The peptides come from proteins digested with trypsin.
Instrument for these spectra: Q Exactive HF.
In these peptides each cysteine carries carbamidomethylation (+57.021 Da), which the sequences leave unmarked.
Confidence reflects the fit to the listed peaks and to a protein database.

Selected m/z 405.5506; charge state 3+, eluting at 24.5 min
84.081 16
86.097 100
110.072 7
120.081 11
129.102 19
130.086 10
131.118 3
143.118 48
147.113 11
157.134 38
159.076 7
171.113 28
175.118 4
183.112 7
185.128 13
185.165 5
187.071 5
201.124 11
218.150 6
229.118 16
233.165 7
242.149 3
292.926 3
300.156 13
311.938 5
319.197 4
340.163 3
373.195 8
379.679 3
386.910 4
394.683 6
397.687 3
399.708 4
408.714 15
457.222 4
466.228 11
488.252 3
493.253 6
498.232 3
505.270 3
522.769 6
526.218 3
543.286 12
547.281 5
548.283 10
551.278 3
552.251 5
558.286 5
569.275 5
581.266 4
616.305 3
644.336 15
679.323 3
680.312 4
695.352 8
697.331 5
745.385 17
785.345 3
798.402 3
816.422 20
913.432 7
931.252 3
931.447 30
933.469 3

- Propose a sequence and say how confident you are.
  {"VALDATTHSTAK": "high"}

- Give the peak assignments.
  - 84.08: immonium K-NH3
- 86.10: immonium L/I
- 110.07: immonium H
- 129.10: y1-H2O
- 130.09: y1-NH3
- 143.12: a2
- 147.11: y1
- 157.13: internal-AL-CO
- 159.08: internal-DA-CO
- 171.11: b2
- 185.13: internal-AL
- 187.07: internal-DA
- 201.12: y2-NH3
- 218.15: y2
- 229.12: internal-LD
- 300.16: internal-ALD
- 319.20: y3
- 340.16: internal-TTH
- 373.20: y7 2+
- 399.71: y8-H2O 2+
- 408.71: y8 2+
- 457.22: y9-H2O 2+
- 466.23: y9 2+
- 522.77: y10 2+
- 543.29: y5
- 558.29: y11 2+
- 644.34: y6
- 745.39: y7
- 798.40: y8-H2O
- 816.42: y8
- 913.43: y9-H2O
- 931.45: y9

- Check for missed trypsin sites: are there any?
  Missed cleavages: none.

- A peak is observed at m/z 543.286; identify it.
  m/z 543.286 represents y5, namely the last 5 residues (HSTAK), charge 1+.

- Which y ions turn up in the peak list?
  y1, y2, y3, y5, y6, y7, y8, y9, y10 and y11.

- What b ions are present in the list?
  b2.